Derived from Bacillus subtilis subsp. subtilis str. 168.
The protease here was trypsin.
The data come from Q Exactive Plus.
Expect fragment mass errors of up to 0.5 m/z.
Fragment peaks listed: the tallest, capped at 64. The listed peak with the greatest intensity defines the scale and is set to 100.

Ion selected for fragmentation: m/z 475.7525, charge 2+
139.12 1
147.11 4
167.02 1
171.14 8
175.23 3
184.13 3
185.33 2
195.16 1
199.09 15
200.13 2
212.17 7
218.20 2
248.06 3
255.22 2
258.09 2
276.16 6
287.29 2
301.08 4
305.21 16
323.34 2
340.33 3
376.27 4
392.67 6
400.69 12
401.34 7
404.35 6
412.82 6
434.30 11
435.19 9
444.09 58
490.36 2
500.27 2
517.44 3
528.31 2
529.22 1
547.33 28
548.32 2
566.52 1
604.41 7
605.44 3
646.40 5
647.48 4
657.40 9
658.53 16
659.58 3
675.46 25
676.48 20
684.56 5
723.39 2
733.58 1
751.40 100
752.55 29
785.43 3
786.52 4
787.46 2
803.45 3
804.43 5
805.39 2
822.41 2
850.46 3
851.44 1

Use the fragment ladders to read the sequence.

At charge 2+, a precursor m/z of 475.7525 gives a neutral mass of 949.490 Da.

y ions, from the C-terminus, starting at water plus a proton (19.018):
y1 147.11: +128.09 = K/Q
y2 218.20: +71.09 = A
y3 305.21: +87.01 = S
y4 434.30: +129.09 = E
y5 547.33: +113.03 = L/I
y6 675.46: +128.13 = K/Q
y7 803.45: +127.99 = K/Q
From the end of the y ladder to the whole peptide (MH+): 147.05 = tentatively F, or M(+15.99)

The b-ion series, read from the N-terminus, with a start of 1.007 (one proton):
b2 276.16: +275.15 = a gap consistent with C(+57.02) + D, or F + K/Q, or K/Q + M(+15.99)
b3 404.35: +128.19 = K/Q
b4 517.44: +113.09 = L/I
b5 646.40: +128.96 = E
b7 804.43: +158.03 = a gap consistent with A + S, or G + T
Difference between MH+ less water and the last b ion: 128.06 = K/Q

So far the sequence reads <147.05>(K/Q)(K/Q)LESA(K/Q), with masses in place of the unread parts. L stands for leucine or isoleucine, which have the same mass.

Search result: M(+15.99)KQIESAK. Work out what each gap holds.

Gap 147.05 -> M(+15.99) (147.035)
The peptide's calculated mass is 949.490 Da.

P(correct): 99%
Fragment annotation: 147.11 [y1 +K], 218.20 [y2 +A], 305.21 [y3 +S], 434.30 [y4 +E], 547.33 [y5 +I], 675.46 [y6 +Q], 803.45 [y7 +K], 276.16 [b2 +M(+15.99)K], 404.35 [b3 +Q], 517.44 [b4 +I], 646.40 [b5 +E], 804.43 [b7 +SA], 657.40 [y6-H2O], 785.43 [y7-H2O], 258.09 [b2-H2O], 376.27 [a3], 548.32 [y5 13C], 805.39 [b7 13C]